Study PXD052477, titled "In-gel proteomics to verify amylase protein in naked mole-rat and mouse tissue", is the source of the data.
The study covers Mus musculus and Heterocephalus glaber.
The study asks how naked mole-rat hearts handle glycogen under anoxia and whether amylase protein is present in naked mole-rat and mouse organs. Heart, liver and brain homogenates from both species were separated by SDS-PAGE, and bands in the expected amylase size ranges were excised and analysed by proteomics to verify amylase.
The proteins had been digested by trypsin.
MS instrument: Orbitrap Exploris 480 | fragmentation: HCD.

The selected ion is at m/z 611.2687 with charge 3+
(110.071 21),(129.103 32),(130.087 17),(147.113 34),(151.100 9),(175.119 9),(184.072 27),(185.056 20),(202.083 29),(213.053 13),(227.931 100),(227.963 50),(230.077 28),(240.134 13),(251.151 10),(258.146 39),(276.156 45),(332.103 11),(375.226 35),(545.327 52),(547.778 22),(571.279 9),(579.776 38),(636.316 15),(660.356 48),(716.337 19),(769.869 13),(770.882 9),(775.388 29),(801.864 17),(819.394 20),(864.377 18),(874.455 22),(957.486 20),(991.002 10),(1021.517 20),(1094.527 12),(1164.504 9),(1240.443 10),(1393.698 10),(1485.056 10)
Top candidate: NDGNC[Carbamidomethyl]IHM[Oxidation]VDN[Deamidated]GIVEK
Certainty: very high, 98%
Modified residues: carbamidomethylation on C5, oxidation on M8 and deamidation on N11 | Molecular formula: C73H118N22O29S2 | Precursor mass error: -1.8 ppm | Explained intensity: 62% | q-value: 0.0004 | Measured neutral mass: 1830.784 Da | Order not fixed by the main ion series: N1-D2, G3-N4, H7-M8, G12-I13
Assignments: 147.11 y1 +K | 276.16 y2 +E | 375.23 y3 +V | 545.33 y5 +GI | 660.36 y6 +N[Deamidated] | 775.39 y7 +D | 874.46 y8 +V | 579.78 y10^2 +HM[Oxidation] | 636.32 y11^2 +I | 716.34 y12^2 +C[Carbamidomethyl] | 801.86 y14^2 +GN | 230.08 b2 +ND | 129.10 y1-H2O | 130.09 y1-NH3 | 258.15 y2-H2O | 957.49 y9-CH4SO | 547.78 y10-CH4SO^2 | 769.87 y14-CH4SO^2 | 213.05 b2-NH3 | 202.08 a2 | 251.15 internal IH | 332.10 internal GNC[Carbamidomethyl] | 110.07 imm(H)